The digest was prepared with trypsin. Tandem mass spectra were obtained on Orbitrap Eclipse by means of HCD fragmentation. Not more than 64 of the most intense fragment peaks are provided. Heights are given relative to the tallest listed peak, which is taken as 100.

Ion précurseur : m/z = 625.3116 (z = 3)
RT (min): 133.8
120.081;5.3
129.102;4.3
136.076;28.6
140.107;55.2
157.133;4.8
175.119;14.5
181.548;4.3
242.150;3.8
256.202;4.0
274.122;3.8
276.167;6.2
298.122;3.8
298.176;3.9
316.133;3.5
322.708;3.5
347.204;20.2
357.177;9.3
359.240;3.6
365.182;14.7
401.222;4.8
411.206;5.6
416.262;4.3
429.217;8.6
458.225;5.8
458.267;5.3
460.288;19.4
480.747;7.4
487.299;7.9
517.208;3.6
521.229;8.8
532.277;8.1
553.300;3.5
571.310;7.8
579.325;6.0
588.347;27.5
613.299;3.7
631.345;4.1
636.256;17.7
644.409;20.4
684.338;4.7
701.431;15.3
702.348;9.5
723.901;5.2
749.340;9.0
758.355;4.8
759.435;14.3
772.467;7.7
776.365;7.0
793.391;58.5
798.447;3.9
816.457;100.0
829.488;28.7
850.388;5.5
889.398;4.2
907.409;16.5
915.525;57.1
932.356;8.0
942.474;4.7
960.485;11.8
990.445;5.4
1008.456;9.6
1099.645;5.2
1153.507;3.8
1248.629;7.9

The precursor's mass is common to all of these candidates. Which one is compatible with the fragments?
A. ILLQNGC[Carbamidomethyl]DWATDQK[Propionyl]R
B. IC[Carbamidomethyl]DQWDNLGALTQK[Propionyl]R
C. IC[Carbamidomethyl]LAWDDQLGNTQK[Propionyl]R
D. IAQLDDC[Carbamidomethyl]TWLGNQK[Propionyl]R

Answer: B
Matched b and y ion counts: 5 for A, 10 for B, 5 for C and 3 for D.

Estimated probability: 90%
Annotated peaks: 175.12 -> y1, 274.12 -> b2, 359.24 -> y2, 487.30 -> y3, 517.21 -> b4, 588.35 -> y4, 701.43 -> y5, 772.47 -> y6, 829.49 -> y7, 932.36 -> b7